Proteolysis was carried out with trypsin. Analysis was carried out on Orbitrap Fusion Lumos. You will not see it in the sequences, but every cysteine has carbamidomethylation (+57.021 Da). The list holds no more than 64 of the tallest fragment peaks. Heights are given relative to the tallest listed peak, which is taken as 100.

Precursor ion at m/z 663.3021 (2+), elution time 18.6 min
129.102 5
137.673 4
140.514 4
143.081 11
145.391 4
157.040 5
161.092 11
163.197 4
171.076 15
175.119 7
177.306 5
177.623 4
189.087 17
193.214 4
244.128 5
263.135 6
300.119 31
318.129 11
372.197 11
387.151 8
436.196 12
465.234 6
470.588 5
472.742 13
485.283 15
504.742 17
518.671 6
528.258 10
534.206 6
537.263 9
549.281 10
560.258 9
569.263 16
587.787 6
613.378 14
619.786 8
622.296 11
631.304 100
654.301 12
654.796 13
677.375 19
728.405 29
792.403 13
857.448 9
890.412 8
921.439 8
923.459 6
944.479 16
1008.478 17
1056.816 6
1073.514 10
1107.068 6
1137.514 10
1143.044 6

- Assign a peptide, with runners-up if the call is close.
  STESEDKINM[+15.9949]R
Certainty: 99%
Alternative assignments: none in contention

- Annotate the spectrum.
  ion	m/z
a(2)	161.092
b(2)-18	171.076
y(1)	175.119
b(2)	189.087
int(DK)	244.128
b(3)-18	300.119
b(3)	318.129
y(3)-64	372.197
b(4)-18	387.151
y(3)	436.196
y(8)-64^2+	472.742
y(4)-64	485.283
y(8)^2+	504.742
b(5)	534.206
y(9)-64^2+	537.263
y(4)	549.281
y(9)-18^2+	560.258
y(9)^2+	569.263
y(10)-64^2+	587.787
y(5)-64	613.378
y(10)^2+	619.786
precursor-64^2+	631.304
precursor-18^2+	654.301
precursor-17^2+	654.796
y(5)	677.375
y(6)-64	728.405
y(6)	792.403
y(7)-64	857.448
b(8)	890.412
y(7)	921.439
y(8)-64	944.479
y(8)	1008.478
y(9)-64	1073.514
y(9)	1137.514